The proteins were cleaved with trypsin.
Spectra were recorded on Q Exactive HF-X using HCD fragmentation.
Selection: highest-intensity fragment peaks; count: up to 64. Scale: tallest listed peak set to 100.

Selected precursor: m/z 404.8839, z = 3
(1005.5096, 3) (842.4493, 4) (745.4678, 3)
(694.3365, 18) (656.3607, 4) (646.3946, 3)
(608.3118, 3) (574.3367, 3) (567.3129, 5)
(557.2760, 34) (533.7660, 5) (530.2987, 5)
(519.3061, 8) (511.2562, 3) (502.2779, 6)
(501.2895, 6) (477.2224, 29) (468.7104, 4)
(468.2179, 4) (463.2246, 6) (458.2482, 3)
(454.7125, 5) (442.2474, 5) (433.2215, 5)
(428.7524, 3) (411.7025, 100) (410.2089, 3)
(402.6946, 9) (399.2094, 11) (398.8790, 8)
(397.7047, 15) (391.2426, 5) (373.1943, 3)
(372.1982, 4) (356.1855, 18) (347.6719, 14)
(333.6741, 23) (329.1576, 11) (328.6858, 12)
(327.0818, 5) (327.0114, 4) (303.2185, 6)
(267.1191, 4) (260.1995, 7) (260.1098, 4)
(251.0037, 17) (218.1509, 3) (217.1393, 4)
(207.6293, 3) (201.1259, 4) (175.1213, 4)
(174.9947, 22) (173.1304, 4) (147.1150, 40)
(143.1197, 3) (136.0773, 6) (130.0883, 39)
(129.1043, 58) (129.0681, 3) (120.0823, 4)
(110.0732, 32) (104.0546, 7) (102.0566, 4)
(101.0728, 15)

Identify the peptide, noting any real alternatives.
GRDIDHQMIK (secure, 99%)

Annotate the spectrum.
y1 at 147.1150, y2 at 260.1995, y3 at 391.2426, y4 at 519.3061, y5 at 656.3607, y5^2 at 328.6858, b3 at 329.1576, b4 at 442.2474, b5 at 557.2760, b6 at 694.3365, b6^2 at 347.6719, b7^2 at 411.7025, b8^2 at 477.2224, b9^2 at 533.7660, y1-18 at 129.1043, y1-17 at 130.0883, y4-18 at 501.2895, y4-17 at 502.2779, b7-18^2 at 402.6946, b8-18^2 at 468.2179, b8-17^2 at 468.7104, precursor-18^3 at 398.8790, precursor-17^3 at 399.2094, internal QM at 260.1098, internal QMI at 373.1943, imm(Q) at 101.0728, imm(M) at 104.0546, imm(H) at 110.0732

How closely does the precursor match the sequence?
Theory gives m/z 404.8766; the error is then +17.9 ppm.

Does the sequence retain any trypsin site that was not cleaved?
It contains 1, located after R2.

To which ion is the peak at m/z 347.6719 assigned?
The ion b6^2 gives the peak at m/z 347.6719; it corresponds to the first 6 residues (GRDIDH), charge 2+.

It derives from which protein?
Class I SAM-dependent RNA methyltransferase (CNY62_10755, A0A1D2KLR2, Brochothrix thermosphacta), residues 258 to 267; the same sequence is also encoded elsewhere (other genes: 1).